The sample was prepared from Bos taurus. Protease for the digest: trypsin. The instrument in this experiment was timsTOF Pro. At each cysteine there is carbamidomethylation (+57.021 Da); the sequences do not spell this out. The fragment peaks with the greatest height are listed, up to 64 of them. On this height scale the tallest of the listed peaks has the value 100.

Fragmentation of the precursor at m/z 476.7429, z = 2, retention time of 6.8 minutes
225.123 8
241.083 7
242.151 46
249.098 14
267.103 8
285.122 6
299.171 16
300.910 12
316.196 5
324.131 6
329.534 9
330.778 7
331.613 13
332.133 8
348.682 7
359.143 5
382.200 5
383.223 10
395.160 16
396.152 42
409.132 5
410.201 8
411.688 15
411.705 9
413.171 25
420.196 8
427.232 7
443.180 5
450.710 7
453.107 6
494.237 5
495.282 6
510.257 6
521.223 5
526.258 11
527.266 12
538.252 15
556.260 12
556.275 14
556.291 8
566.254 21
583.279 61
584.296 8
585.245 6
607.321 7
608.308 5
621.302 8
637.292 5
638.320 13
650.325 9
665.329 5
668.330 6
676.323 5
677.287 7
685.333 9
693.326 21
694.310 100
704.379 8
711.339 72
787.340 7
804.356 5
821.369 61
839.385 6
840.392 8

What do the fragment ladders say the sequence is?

The neutral mass calculated from the precursor m/z 476.7429 and charge 2+ is 951.471 Da.

y ions in order from the C-terminus, measured from water plus a proton (19.018):
y2 285.122: +266.104 = perhaps E + H (order unknown)
y3 413.171: +128.049 = Q
y4 526.258: +113.087 = L/I
y5 583.279: +57.021 = G
y6 711.339: +128.060 = Q
y7 839.385: +128.046 = Q
MH+ minus the last y ion: 113.09 = L/I

From a start of one proton (1.007), the b ions read from the N-terminal end:
b2 242.151: +241.144 = perhaps L/I + Q (order unknown)
b4 427.232: +185.081 = perhaps A + N, or G + Q (order unknown)

Combined: LQQGLQ(266.104 Da). These steps give only the mass of each gap. Any L could be I.

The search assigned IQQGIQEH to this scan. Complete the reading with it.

The gap of 266.104 is EH, calculated 266.102.
Peptide mass: 951.477 Da (calculated).

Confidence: 99%
Annotation: 225.123 b_2-17; 242.151 b_2; 267.103 y_2-18; 285.122 y_2; 299.171 int. QGI; 395.160 y_3-18; 396.152 y_3-17; 410.201 b_4-17; 411.688 y_7-17(2+); 413.171 y_3; 420.196 y_7(2+); 427.232 b_4; 526.258 y_4; 566.254 y_5-17; 583.279 y_5; 693.326 y_6-18; 694.310 y_6-17; 711.339 y_6; 821.369 y_7-18; 839.385 y_7